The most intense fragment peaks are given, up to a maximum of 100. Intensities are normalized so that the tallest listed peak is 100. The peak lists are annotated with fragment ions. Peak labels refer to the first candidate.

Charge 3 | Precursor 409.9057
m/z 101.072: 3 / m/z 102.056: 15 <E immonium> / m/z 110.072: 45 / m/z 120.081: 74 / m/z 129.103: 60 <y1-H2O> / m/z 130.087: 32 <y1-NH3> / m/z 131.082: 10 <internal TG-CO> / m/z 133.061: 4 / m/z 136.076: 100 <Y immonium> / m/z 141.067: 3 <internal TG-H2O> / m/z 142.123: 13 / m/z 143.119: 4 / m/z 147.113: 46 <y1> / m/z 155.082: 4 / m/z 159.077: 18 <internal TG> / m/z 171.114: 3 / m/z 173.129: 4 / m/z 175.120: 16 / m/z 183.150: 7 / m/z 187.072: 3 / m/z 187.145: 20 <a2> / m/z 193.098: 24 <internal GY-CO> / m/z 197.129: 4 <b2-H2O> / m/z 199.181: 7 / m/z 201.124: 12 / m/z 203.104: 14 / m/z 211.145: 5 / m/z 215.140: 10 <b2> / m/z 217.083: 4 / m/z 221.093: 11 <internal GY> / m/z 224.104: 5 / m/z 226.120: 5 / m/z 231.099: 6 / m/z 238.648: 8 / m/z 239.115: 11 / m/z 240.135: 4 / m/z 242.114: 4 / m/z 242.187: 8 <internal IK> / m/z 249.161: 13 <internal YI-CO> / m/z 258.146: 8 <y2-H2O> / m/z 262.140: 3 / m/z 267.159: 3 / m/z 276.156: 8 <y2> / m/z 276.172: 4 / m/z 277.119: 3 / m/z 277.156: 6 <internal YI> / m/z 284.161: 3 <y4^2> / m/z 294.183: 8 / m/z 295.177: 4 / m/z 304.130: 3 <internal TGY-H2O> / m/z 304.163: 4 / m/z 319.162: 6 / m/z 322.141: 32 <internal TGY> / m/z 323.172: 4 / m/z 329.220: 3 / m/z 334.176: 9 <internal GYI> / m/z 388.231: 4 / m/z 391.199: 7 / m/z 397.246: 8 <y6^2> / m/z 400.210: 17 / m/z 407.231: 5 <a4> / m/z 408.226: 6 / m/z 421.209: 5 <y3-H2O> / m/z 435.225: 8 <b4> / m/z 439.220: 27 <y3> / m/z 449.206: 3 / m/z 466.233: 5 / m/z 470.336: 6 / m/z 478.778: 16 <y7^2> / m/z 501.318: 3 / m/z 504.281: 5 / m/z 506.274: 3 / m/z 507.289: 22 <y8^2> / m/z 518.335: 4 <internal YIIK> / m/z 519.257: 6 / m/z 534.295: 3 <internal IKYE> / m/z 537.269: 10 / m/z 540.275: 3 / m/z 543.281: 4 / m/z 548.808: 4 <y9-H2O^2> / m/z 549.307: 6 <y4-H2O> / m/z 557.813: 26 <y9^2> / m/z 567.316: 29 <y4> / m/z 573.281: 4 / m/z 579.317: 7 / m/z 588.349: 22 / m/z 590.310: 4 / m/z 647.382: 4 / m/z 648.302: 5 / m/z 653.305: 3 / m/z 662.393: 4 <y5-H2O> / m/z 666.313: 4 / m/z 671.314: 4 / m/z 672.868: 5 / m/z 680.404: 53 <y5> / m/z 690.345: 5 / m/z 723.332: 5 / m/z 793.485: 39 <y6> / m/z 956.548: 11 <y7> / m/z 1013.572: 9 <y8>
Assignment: ITGYIIKYEK [99%]
Mods: none | Monoisotopic mass: 1226.6911 Da | Error: +3.4 ppm | Matched intensity: 61% | Bond coverage: 9 of 9 | Protein: Fibronectin (FN1, P02751) | Residues: 2021-2030 | Protein's organism: Homo sapiens | Residues the ladder does not order: none

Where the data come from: Sample species: Homo sapiens. Experimental condition: material: blood plasma; clinical group: obesity; extract: undepleted plasma digest. The protease here was trypsin. Fragmentation technique: HCD.